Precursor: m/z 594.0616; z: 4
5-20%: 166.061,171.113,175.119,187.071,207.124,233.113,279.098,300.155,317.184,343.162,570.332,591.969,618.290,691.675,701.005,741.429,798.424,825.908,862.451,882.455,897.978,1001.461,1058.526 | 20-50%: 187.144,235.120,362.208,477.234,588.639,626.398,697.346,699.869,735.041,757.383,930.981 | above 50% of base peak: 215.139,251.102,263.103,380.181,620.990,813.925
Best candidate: GLINDPHLDGSDRIEDGLPLAR, 0.99
PTMs: none; Formula: C101H165N31O35; Monoisotopic mass: 2372.2084 Da; Mass error: +3.7 ppm; Explained intensity: 52%; Cleavages seen: 11 of 21; Organism: Paracoccus denitrificans; Measured neutral mass: 2372.217 Da; Residues the ladder does not order: G1-L2, N4-D5, G10-D12, R13-E15, G17-A21
What each peak is: 620.99 y17+++; 813.93 y15++; 757.38 y14++; 588.64 y16+++; 626.40 y6; 697.35 y19+++; 735.04 y20+++; 235.12 internal-PH; 699.87 y13++; 930.98 y17++; 362.21 y7-H2O++; 882.46 y16++; 171.11 b2; 175.12 y1; 343.16 internal-IND; 741.43 y7; 570.33 y10++; 207.12 internal-PH-CO

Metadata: The material is from Paracoccus denitrificans SD1. Proteolytic enzyme: trypsin. Run on Orbitrap Exploris 480, fragmented with HCD.